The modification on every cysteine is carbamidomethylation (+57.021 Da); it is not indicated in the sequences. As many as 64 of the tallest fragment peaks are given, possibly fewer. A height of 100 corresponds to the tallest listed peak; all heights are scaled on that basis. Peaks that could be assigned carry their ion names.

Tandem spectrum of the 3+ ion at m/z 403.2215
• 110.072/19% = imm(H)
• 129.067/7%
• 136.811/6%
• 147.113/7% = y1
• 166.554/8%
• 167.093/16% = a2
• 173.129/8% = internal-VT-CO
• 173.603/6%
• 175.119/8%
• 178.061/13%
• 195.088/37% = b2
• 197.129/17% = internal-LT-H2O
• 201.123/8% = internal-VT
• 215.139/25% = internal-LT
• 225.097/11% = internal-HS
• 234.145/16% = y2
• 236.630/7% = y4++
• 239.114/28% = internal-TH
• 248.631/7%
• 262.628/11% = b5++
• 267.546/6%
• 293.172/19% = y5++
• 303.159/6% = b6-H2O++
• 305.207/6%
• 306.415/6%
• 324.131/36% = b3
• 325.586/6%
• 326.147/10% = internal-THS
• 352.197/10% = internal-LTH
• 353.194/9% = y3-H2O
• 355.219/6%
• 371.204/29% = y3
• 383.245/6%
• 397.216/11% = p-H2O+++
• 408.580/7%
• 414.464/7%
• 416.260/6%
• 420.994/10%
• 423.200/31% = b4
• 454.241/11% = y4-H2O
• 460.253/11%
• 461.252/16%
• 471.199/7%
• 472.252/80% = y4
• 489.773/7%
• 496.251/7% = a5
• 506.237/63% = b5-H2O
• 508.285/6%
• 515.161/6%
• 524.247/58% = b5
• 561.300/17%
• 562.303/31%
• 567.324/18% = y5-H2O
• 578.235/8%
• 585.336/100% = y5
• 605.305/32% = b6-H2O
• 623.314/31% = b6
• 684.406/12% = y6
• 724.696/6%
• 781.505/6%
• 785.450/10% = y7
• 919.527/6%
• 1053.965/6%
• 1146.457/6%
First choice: GHEVTVLTHSK
How sure: 99%
PTMs: none | Monoisotopic mass: 1206.6357 Da | Precursor mass error: +5.8 ppm | Stretches of unproven order: G1-H2

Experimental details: The sample analysed here came from Homo sapiens. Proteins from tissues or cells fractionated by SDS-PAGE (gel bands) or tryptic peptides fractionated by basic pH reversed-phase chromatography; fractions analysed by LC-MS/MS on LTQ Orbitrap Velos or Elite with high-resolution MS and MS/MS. The sample: clinical group: histologically normal; time: adult; material: kidney; extract: basic reversed-phase peptide fractionation; method: basic reversed-phase fractionation, LTQ Orbitrap Velos; fraction: 01. The protease here was trypsin. MS/MS fragmentation: HCD.